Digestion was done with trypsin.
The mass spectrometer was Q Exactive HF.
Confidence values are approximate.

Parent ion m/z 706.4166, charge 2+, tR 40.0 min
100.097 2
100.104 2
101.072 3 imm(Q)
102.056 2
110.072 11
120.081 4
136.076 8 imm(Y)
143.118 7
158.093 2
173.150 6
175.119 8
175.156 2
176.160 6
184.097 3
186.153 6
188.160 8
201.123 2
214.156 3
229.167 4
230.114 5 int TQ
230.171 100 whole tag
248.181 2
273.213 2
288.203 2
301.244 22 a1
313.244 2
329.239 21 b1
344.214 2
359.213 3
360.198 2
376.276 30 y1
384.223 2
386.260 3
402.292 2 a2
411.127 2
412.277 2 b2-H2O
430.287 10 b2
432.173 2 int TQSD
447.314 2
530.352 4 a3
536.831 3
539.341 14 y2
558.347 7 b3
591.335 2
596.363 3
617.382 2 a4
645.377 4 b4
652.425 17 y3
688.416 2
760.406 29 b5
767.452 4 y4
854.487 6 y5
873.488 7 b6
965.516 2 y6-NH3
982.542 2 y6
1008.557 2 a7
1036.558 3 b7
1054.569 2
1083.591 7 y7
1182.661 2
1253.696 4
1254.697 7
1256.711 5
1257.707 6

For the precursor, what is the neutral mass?
By the relation M = (m/z − 1.00728) × 2, M is 1410.819 Da.

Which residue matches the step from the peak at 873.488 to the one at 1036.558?
The step is 163.070; tyrosine (Y) has residue mass 163.063 and matches it.

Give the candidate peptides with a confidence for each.
#1 (tmt)-VTQSDLYK(tmt): 0.99

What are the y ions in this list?
y1, y2, y3, y4, y5, y6 and y7.

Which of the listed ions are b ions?
b1, b2, b3, b4, b5, b6 and b7.

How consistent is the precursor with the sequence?
With a calculated m/z of 706.4135, the error comes to +4.4 ppm.

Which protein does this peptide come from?
Tumor protein D54 (Tpd52l2, Q9CYZ2), residues 120 to 127.